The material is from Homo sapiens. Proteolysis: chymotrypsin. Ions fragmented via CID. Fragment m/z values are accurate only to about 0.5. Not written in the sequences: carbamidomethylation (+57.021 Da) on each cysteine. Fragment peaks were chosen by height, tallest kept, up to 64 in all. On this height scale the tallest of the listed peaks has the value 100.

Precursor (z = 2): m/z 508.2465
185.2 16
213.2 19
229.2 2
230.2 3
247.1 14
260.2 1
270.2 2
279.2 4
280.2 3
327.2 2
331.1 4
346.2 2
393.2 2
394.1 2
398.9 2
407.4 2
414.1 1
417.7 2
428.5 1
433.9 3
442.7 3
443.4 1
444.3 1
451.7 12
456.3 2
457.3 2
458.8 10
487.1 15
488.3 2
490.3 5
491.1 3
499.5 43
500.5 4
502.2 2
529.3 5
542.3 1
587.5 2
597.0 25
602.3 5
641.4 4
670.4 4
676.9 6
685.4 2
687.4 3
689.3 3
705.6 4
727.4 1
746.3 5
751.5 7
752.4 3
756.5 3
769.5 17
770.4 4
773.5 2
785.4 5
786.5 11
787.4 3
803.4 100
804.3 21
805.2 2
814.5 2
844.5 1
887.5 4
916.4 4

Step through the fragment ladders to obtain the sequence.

The 2+ precursor at m/z 508.2465 corresponds to a neutral mass of 1014.478 Da.

y ladder (C-terminus first), start = water + proton (19.018):
y? 487.1: +468.1 = a gap, left open
y? 602.3: +115.2 = D
y? 689.3: +87.0 = S
y? 746.3: +57.0 = G
y? 803.4: +57.1 = G
y? 916.4: +113.0 = L/I
MH+ minus the last y ion: 99.1 = V

We read the b series from the N-terminus, starting from a proton (1.007):
b2 213.2: +212.2 = a gap consistent with D + P, or L/I + V
b? 529.3: +316.1 = a gap consistent with C(+57.02) + R
Going from the last b ion to the whole peptide (MH+ minus water): 468.2 = a gap, left open

Partial sequence: VLGGSD<468.1>. Mass does not tell L from I, so L stands for either.

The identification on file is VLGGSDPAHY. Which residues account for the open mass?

- PAHY: calculated 468.212, observed 468.1
Its calculated mass is 1014.477 Da, and the precursor gives 1014.478.

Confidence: 99%
Assigned peaks: y4 487.1, y5 602.3, y6 689.3, y7 746.3, y8 803.4, y9 916.4, y9^2 458.8, b2 213.2, b6 529.3, y8-H2O 785.4, a2 185.2, prec-H2O^2 499.5, y4 13C 488.3, y8 13C 804.3